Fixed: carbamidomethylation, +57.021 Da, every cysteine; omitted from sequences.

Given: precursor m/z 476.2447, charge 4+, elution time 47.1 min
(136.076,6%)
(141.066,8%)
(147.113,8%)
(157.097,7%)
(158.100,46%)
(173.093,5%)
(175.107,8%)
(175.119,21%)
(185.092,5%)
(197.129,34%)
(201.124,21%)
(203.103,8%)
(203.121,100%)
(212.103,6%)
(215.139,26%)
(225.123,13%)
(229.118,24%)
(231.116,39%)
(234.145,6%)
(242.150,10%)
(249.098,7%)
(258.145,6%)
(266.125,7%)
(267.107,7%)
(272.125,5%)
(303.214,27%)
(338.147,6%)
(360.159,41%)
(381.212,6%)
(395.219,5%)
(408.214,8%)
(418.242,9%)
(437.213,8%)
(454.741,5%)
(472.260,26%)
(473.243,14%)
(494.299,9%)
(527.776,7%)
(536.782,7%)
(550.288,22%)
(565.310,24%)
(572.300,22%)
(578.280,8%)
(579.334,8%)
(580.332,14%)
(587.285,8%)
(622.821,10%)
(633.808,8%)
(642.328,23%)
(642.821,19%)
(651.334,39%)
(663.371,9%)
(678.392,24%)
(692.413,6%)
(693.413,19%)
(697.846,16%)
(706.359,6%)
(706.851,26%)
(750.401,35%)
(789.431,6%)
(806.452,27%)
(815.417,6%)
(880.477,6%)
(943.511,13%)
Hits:
1. MVELQGTAEHQLFDRK (99%)
Modified residues: none; Elemental formula: C82H132N24O26S; Share of listed intensity explained: 60%; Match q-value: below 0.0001; Protein match: Ribonuclease PH (rph, Q1DAT4); Taxon: Myxococcus xanthus; Observed mass: 1900.950 Da; Residues the ladder does not order: M1-V2
Annotated peaks: 147.113 = y1; 173.093 = int. TA; 201.124 = int. VE-28; 203.121 = a2; 229.118 = int. VE; 231.116 = b2; 242.150 = int. LQ; 249.098 = int. EH-18; 266.125 = int. HQ; 267.107 = int. EH; 303.214 = y2; 338.147 = int. AEH; 360.159 = b3; 395.219 = y6-17^2; 418.242 = y3; 472.260 = y7^2; 473.243 = b4; 527.776 = y8-18^2; 536.782 = y8^2; 565.310 = y4; 572.300 = y9^2; 622.821 = y10^2; 642.328 = y11-18^2; 642.821 = y11-17^2; 651.334 = y11^2; 678.392 = y5; 706.359 = y12-18^2; 706.851 = y12-17^2; 789.431 = y6-17; 806.452 = y6; 943.511 = y7

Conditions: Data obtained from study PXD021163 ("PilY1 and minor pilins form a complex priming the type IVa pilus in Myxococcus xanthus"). The sample is from Myxococcus xanthus DK 1622. Conditions of this sample: strain: DK1622 derivative. The proteins were cleaved with trypsin. Data were collected on Q Exactive.